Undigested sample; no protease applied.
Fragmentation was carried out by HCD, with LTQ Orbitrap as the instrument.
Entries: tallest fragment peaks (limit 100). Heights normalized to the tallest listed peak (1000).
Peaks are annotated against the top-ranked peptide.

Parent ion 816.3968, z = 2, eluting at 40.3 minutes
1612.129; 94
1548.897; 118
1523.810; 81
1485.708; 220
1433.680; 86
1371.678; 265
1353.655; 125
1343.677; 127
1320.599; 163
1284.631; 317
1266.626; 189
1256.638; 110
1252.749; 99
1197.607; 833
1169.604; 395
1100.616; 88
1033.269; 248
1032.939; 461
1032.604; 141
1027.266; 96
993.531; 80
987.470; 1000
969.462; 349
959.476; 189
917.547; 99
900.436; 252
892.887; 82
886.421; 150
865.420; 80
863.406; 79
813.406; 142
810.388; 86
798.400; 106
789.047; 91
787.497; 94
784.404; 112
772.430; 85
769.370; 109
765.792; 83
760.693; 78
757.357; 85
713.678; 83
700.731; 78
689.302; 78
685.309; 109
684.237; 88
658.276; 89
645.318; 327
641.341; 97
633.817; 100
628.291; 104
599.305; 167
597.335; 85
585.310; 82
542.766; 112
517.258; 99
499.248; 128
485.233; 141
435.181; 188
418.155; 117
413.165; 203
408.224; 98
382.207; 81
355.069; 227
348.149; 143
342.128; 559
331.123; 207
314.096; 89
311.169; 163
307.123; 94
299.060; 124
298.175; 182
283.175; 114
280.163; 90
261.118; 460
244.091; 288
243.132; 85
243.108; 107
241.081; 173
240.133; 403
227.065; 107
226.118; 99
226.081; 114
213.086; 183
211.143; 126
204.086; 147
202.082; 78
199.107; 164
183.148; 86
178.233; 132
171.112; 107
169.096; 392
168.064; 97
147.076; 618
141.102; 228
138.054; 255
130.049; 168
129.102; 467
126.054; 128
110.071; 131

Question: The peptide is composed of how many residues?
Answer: A total of 15 residues.

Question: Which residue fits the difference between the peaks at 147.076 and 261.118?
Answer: The difference is 114.042, which corresponds to asparagine (N), residue mass 114.043.

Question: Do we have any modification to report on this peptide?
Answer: No modifications to list.

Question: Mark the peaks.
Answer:
m/z 147.076: y1 +Q
m/z 261.118: y2 +N
m/z 348.149: y3 +S
m/z 435.181: y4 +S
m/z 645.318: y6 +PL
m/z 1320.599: y12
m/z 1433.680: y13 +I
m/z 199.107: b2 +TP
m/z 597.335: b5 +IER
m/z 813.406: b7 +ES
m/z 900.436: b8 +S
m/z 987.470: b9 +S
m/z 542.766: b10 2+ +P
m/z 1197.607: b11 +L
m/z 599.305: b11 2+
m/z 1284.631: b12 +S
m/z 1371.678: b13 +S
m/z 1485.708: b14 +N
m/z 130.049: y1-NH3
m/z 243.108: y2-H2O
m/z 244.091: y2-NH3
m/z 331.123: y3-NH3
m/z 418.155: y4-NH3
m/z 628.291: y6-NH3
m/z 757.357: y14-NH3 2+
m/z 969.462: b9-H2O
m/z 485.233: b9-H2O 2+
m/z 1266.626: b12-H2O
m/z 633.817: b12-H2O 2+
m/z 1353.655: b13-H2O
m/z 171.112: a2
m/z 959.476: a9
m/z 1169.604: a11
m/z 1256.638: a12
m/z 1343.677: a13
m/z 183.148: internal-PI-CO
m/z 202.082: internal-SN
m/z 211.143: internal-PI
m/z 243.132: internal-IE
m/z 280.163: internal-SPL-H2O
m/z 298.175: internal-SPL
m/z 499.248: internal-PLSSN

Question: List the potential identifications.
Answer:
1. TPIERESSSPLSSNQ	confident, 99%

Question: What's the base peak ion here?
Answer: m/z 987.470 is b9: the first 9 residues (TPIERESSS), charge 1+.